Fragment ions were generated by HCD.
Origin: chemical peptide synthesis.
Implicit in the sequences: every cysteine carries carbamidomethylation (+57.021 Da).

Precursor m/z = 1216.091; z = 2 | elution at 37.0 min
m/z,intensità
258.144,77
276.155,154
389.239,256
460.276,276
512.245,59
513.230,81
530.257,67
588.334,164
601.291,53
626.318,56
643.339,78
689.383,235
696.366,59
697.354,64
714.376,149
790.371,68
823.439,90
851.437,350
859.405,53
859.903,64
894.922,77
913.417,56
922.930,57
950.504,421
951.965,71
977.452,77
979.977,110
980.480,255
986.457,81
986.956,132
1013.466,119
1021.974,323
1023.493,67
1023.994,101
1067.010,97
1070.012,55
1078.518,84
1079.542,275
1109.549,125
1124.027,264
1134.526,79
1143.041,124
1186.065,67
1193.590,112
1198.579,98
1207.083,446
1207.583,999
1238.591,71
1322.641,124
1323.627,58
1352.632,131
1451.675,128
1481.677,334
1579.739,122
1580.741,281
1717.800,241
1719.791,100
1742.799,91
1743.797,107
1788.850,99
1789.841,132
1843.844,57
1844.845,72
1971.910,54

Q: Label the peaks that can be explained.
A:
ion	m/z
y(2)	276.155
y(3)	389.239
y(4)	460.276
y(5)	588.334
y(6)	689.383
y(9)	1109.549
y(10)	1238.591
y(11)	1352.632
y(12)	1481.677
y(13)	1580.741
y(14)	1717.800
y(14) 2+	859.405
y(15)	1788.850
y(15) 2+	894.922
y(17) 2+	979.977
y(18) 2+	1023.493
y(19) 2+	1067.010
y(20) 2+	1124.027
b(6)	530.257
b(7)	643.339
b(8)	714.376
b(9)	851.437
b(10)	950.504
b(11)	1079.542
b(12)	1193.590
b(13)	1322.641
b(14)	1451.675
b(15)	1579.739
b(15) 2+	790.371
b(16)	1742.799
b(17)	1843.844
b(18)	1971.910
b(18) 2+	986.457
b(19) 2+	1021.974
b(20) 2+	1078.518
b(21) 2+	1143.041
y(2)-H2O	258.144
b(6)-H2O	512.245
b(6)-NH3	513.230
b(7)-NH3	626.318
b(8)-H2O	696.366
b(8)-NH3	697.354
b(17)-H2O 2+	913.417
b(18)-H2O 2+	977.452
b(19)-NH3 2+	1013.466
b(20)-NH3 2+	1070.012
b(21)-NH3 2+	1134.526
a(9)	823.439
precursor-H2O 2+	1207.083
precursor-NH3 2+	1207.583
y(14) 2+ isotope	859.903
y(17) 2+ isotope	980.480
b(18) 2+ isotope	986.956
y(18) 2+ isotope	1023.994
b(16) isotope	1743.797
y(15) isotope	1789.841
b(17) isotope	1844.845

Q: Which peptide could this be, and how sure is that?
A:
* AINSSGLAHVENEEQYTQALEK [confident, 99%]

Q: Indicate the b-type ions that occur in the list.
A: b6, b7, b8, b9, b10, b11, b12, b13, b14, b15, b16, b17, b18, b19, b20 and b21.

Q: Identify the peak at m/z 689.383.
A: Assignment for m/z 689.383: y(6), i.e. the last 6 residues (TQALEK), charge 1+.